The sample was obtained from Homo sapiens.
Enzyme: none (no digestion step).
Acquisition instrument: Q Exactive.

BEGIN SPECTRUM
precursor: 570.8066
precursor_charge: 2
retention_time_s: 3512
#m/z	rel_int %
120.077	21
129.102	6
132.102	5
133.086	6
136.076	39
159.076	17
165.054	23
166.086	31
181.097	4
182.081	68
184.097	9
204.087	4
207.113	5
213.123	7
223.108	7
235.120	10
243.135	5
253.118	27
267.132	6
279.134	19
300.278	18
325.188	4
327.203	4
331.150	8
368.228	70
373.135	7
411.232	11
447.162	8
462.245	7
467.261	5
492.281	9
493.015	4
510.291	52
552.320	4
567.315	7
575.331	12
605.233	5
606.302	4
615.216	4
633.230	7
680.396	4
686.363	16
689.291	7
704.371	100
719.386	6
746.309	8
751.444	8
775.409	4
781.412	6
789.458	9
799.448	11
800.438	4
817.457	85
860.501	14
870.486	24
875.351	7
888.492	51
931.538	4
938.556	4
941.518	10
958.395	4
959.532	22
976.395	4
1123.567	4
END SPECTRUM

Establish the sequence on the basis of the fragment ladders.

Precursor record: m/z 570.8066 | charge 2+ | neutral mass 1139.599 Da.

b ladder (N-terminus first), start = proton (1.007):
b2 235.120: +234.113 = a gap consistent with A + Y, or F + S, or H + P
b4 462.245: +227.125 = a gap consistent with A + R, or L/I + N, or Q + V
b5 575.331: +113.086 = L/I
b6 704.371: +129.040 = E
b7 817.457: +113.086 = L/I
b8 888.492: +71.035 = A
b9 959.532: +71.040 = A
Between the last b ion and the whole peptide (MH+ - H2O): 163.06 = Y

Sequence with mass gaps: <234.113><227.125>LELAAY. Any L could be I.

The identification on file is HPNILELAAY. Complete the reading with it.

Gap 234.113 -> HP (234.112)
Gap 227.125 -> NI (227.127)
Whole peptide: calculated 1139.598 Da, measured 1139.599.

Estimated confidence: 99%
Marked peaks: 182.081 y1, 253.118 y2, 235.120 b2, 462.245 b4, 575.331 b5, 704.371 b6, 817.457 b7, 888.492 b8, 959.532 b9, 331.150 b3-H2O, 686.363 b6-H2O, 799.448 b7-H2O, 800.438 b7-NH3, 870.486 b8-H2O, 941.518 b9-H2O, 789.458 a7, 860.501 a8, 931.538 a9, 243.135 internal LE, 325.188 internal PNI, 567.315 internal PNILE, 680.396 internal PNILEL, 136.076 imm. Y